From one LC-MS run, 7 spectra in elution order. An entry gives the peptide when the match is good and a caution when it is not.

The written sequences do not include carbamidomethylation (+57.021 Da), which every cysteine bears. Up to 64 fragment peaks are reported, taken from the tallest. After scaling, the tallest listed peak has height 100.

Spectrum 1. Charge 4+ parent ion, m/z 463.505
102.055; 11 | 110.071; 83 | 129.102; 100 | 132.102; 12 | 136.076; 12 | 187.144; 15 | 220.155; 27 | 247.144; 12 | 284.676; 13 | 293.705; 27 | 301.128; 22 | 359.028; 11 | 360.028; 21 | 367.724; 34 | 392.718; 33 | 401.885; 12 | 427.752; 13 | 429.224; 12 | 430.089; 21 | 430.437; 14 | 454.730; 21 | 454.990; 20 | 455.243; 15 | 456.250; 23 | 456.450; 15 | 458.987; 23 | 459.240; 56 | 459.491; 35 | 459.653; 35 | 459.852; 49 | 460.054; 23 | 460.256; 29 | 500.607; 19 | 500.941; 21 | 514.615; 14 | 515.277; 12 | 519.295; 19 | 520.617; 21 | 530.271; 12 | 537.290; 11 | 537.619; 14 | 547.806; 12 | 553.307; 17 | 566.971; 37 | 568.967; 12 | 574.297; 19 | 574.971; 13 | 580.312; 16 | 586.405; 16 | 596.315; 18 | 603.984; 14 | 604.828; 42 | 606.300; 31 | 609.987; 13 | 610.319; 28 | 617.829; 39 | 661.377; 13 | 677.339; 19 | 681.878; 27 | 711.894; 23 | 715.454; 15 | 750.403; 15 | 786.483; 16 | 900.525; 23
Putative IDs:
  KYHTINGHNAEVRKAL, probability 0.99
Fragment assignments: y1 132.102 | y5 586.405 | y5 2+ 293.705 | y7 786.483 | y8 900.525 | y9 2+ 519.295 | y10 2+ 547.806 | y11 2+ 604.828 | y13 2+ 711.894 | y14 3+ 520.617 | y15 3+ 574.971 | b3 429.224 | b4 530.271 | y11-NH3 2+ 596.315 | immonium E 102.055 | immonium H 110.071 | immonium Y 136.076

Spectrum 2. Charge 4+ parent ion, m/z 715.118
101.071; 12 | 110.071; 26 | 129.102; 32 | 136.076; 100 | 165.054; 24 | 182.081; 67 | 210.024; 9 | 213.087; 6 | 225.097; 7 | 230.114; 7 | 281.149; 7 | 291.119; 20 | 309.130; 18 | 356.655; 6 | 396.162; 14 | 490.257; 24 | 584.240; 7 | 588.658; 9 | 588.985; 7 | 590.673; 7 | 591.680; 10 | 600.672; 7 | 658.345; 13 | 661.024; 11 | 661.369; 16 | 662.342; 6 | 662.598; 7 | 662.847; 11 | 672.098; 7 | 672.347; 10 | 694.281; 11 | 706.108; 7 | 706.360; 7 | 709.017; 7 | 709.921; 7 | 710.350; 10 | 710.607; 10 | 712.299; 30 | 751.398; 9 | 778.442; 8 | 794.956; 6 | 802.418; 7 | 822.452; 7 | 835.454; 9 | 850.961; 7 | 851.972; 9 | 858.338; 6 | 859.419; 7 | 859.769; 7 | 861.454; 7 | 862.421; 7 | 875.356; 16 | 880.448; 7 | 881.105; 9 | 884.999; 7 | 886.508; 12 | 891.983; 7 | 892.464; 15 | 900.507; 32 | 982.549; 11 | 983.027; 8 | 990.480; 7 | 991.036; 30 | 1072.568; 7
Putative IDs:
  GNHSSTQYPDVNHAKVKLQGKEVGVY picked at isotope +2, probability 0.90
Fragment assignments: y1 182.081 | y2 281.149 | y7 751.398 | y13 2+ 709.921 | y14 2+ 778.442 | y16 2+ 884.999 | y18 2+ 991.036 | y18 3+ 661.024 | y19 2+ 1072.568 | b3 309.130 | b4 396.162 | b6 584.240 | b7 712.299 | b7 2+ 356.655 | b8 875.356 | y8-H2O 861.454 | y8-NH3 862.421 | b3-H2O 291.119 | b7-H2O 694.281 | b8-NH3 858.338 | precursor-NH3 4+ 710.350 | int(PD) 213.087 | int(HS) 225.097 | int(TQ) 230.114 | immonium Q 101.071 | immonium H 110.071 | immonium Y 136.076 | precursor-NH3 4+ isotope 710.607

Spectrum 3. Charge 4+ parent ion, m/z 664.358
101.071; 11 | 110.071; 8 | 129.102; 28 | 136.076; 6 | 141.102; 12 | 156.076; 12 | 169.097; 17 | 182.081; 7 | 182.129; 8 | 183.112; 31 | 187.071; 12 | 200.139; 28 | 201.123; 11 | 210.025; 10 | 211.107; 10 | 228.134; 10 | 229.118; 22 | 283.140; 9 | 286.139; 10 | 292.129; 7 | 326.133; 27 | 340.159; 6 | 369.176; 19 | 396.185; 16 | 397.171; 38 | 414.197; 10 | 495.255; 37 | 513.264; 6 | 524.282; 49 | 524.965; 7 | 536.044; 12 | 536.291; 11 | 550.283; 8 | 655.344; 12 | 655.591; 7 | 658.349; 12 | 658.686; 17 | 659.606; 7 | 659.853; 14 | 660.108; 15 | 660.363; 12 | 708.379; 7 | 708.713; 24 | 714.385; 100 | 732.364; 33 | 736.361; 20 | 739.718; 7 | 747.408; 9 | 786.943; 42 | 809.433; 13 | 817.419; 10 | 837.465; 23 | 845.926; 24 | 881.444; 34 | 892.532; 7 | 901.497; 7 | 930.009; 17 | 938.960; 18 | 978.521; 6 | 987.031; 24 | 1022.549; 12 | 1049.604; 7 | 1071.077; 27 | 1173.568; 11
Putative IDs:
  QVDAVPANGQTPIQRTIKPDVRSY picked at isotope +1, probability 0.99
Fragment assignments: y1 182.081 | y4 524.282 | y6 736.361 | y13 2+ 786.943 | y13 3+ 524.965 | y14 2+ 837.465 | y15 2+ 901.497 | y16 2+ 930.009 | y17 2+ 987.031 | y17 3+ 658.349 | y18 2+ 1022.549 | y19 2+ 1071.077 | y19 3+ 714.385 | y20 3+ 747.408 | y22 3+ 809.433 | b2 228.134 | b4 414.197 | b5 513.264 | y17-NH3 2+ 978.521 | b2-NH3 211.107 | b3-NH3 326.133 | b4-H2O 396.185 | b4-NH3 397.171 | b5-H2O 495.255 | a1 101.071 | a2 200.139 | precursor-H2O 4+ 659.606 | precursor-NH3 4+ 659.853 | int(PA-CO) 141.102 | int(PA) 169.097 | int(DA) 187.071 | int(PAN) 283.140 | int(VDA) 286.139 | int(PANG) 340.159 | immonium Y 136.076 | y17 3+ isotope 658.686 | precursor-NH3 4+ isotope 660.108 | precursor-NH3 4+ 2nd isotope 660.363

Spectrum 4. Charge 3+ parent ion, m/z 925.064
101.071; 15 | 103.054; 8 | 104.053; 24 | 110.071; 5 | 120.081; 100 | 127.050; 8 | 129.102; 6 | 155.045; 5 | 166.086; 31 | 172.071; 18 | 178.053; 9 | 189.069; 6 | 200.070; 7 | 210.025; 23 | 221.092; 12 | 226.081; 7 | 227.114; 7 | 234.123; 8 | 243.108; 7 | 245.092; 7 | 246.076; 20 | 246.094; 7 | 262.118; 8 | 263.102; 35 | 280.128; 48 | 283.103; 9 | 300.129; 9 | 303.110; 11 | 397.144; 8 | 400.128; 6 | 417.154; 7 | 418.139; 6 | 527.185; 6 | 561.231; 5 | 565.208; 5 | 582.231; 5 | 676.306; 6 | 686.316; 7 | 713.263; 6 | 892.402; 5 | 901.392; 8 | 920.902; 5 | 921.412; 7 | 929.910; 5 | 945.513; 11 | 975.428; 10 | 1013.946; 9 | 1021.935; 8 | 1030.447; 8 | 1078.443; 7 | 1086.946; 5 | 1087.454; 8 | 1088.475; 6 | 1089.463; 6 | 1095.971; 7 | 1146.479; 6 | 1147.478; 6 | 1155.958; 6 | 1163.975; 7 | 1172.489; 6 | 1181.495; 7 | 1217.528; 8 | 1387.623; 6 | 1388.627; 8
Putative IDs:
  GNQGGFGNSRGGGAGLGN[Deamidated]NQGSNMGGGMNF picked at isotope +1, probability 0.40
  GNQGGFGNSRGGGAGLGNN[Deamidated]QGSNMGGGMNF picked at isotope +1, probability 0.30
  GNQGGFGNSRGGGAGLGNNQGSNMGGGMNF picked at isotope +2, probability 0.10
  GNQGGFGNSRGGGAGLGNNQ[Deamidated]GSNMGGGMNF picked at isotope +1, probability 0.10
Fragment assignments (best match): y1 166.086 | y2 280.128 | y6 582.231 | y7 713.263 | b2 172.071 | b3 300.129 | b6 561.231 | b10 975.428 | b12 1089.463 | b13 1146.479 | b14 1217.528 | b16 1387.623 | b20 2+ 901.392 | b21 2+ 929.910 | b23 2+ 1030.447 | b24 2+ 1095.971 | b27 2+ 1181.495 | y2-H2O 262.118 | y2-NH3 263.102 | y6-NH3 565.208 | b2-NH3 155.045 | b3-NH3 283.103 | b5-NH3 397.144 | b20-H2O 2+ 892.402 | b21-H2O 2+ 920.902 | b21-NH3 2+ 921.412 | b23-NH3 2+ 1021.935 | b24-H2O 2+ 1086.946 | b24-NH3 2+ 1087.454 | b27-H2O 2+ 1172.489 | int(MG) 189.069 | int(NQ) 243.108 | int(NMG) 303.110 | immonium Q 101.071 | immonium M 104.053 | immonium F 120.081 | b13 isotope 1147.478 | b16 isotope 1388.627

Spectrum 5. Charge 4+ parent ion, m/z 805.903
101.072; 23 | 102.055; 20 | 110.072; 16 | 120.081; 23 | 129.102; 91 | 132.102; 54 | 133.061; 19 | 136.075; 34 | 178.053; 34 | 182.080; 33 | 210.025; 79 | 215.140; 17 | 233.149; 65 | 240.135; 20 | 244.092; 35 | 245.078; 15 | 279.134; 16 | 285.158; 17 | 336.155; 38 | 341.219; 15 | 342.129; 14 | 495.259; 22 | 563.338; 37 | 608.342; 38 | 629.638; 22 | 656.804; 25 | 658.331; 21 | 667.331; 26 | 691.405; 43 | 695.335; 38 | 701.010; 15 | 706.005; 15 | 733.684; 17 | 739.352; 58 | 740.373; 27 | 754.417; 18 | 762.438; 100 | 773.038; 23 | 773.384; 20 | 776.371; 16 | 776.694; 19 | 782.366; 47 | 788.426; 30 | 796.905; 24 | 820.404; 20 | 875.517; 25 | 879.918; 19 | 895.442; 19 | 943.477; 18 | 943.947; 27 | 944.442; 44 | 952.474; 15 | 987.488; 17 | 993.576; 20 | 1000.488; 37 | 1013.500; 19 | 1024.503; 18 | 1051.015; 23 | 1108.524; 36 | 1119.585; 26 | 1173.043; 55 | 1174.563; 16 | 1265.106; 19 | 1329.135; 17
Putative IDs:
  DQKSQEVEDKTRANEQLTDELAQKTTTL picked at isotope +1, probability 0.90
Fragment assignments: y1 132.102 | y2 233.149 | y5 563.338 | y6 691.405 | y7 762.438 | y8 875.517 | y10 1119.585 | b2 244.092 | b8 944.442 | b15 2+ 879.918 | b16 2+ 943.947 | b16 3+ 629.638 | b17 2+ 1000.488 | b17 3+ 667.331 | b18 2+ 1051.015 | b18 3+ 701.010 | b19 2+ 1108.524 | b19 3+ 739.352 | b20 2+ 1173.043 | b20 3+ 782.366 | b22 2+ 1265.106 | b23 2+ 1329.135 | y2-H2O 215.140 | int(ED) 245.078 | immonium Q 101.072 | immonium E 102.055

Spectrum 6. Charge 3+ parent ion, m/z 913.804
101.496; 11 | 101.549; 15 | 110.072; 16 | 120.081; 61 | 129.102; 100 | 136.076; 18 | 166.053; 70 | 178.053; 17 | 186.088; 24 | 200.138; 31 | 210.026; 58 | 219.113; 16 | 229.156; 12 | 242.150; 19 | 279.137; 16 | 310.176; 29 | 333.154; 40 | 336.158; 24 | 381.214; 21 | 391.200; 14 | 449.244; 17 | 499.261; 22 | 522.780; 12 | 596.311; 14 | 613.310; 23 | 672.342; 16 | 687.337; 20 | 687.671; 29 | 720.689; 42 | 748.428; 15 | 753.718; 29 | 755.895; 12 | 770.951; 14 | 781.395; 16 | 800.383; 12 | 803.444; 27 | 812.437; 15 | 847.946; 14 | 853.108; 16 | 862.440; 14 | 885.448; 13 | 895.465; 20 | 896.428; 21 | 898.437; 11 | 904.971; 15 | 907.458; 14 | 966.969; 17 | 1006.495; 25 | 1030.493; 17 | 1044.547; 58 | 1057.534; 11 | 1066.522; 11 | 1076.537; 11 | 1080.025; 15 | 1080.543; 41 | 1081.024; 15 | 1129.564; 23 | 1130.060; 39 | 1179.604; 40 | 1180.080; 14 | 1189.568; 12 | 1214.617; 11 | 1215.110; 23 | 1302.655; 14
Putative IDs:
  RNIDNPALADIYTEHAHQVVVAKY picked at isotope +2, probability 0.85
Fragment assignments: y2 310.176 | y3 381.214 | b4 499.261 | b5 613.310 | b7 781.395 | b7 2+ 391.200 | b10 1080.543 | b18 2+ 1030.493 | b19 2+ 1080.025 | b20 2+ 1129.564 | b22 2+ 1214.617 | precursor-NH3 3+ 907.458 | immonium H 110.072 | immonium Y 136.076 | b20 2+ isotope 1130.060 | b22 2+ isotope 1215.110

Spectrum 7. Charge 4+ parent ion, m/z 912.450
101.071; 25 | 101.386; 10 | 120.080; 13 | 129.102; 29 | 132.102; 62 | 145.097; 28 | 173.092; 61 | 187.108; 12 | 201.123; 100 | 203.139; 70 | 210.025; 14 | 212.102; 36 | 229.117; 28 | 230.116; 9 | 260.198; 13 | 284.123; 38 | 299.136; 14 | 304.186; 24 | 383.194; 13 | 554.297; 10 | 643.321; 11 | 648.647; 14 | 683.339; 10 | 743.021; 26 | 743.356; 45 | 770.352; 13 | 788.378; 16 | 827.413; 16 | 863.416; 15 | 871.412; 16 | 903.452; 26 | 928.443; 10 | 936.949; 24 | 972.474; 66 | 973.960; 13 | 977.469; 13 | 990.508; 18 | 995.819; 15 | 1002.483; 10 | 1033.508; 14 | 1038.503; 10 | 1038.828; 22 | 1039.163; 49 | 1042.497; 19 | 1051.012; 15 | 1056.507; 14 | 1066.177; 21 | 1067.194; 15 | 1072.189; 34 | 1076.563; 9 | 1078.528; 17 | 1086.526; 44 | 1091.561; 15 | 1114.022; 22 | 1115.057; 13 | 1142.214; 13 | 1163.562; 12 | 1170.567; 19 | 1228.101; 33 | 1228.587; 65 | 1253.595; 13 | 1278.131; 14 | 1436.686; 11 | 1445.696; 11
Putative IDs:
  DLPNSGGEAQAKKLGNNCVFAPADVTSEKDVQTAL picked at isotope +2, probability 0.90
Fragment assignments: y1 132.102 | y2 203.139 | y3 304.186 | y9 990.508 | y10 1091.561 | b2 229.117 | b19 2+ 977.469 | b20 2+ 1051.012 | b21 2+ 1086.526 | b23 2+ 1170.567 | b30 3+ 1038.828 | b20-NH3 2+ 1042.497 | a2 201.123 | int(PAD) 284.123 | int(PNS) 299.136 | int(PADV) 383.194 | immonium Q 101.071 | immonium F 120.080 | b30 3+ isotope 1039.163

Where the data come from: The specimen is from Homo sapiens. Conditions of this sample: material: prefrontal cortex, sarkosyl-insoluble filament extract; clinical group: FTLD-TDP type C; extract: sarkosyl-insoluble, chymotrypsin digest; fraction: 4. The proteins underwent chymotrypsin digestion. Fragmentation was carried out by HCD, with Q Exactive Plus as the instrument.